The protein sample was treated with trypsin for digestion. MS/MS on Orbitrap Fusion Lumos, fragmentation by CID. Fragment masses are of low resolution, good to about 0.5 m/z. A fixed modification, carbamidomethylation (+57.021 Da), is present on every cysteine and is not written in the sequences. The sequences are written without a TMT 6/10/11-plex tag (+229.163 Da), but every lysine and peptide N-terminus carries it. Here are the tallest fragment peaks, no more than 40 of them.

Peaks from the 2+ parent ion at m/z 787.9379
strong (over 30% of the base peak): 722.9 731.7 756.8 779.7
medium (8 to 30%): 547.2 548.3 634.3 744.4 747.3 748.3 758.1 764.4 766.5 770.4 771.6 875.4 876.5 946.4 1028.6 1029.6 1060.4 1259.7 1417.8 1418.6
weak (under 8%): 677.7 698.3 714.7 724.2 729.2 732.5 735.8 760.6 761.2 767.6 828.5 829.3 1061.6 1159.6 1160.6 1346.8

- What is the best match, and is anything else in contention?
    STESLQANVQRL (confidence 0.99)

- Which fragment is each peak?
  y7 = 828.5 | y9 = 1028.6 | b3 = 547.2 | b4 = 634.3 | b5 = 747.3 | b6 = 875.4 | b7 = 946.4 | b8 = 1060.4 | b9 = 1159.6 | b11++ = 722.9 | b5-H2O = 729.2 | precursor-NH3++ = 779.7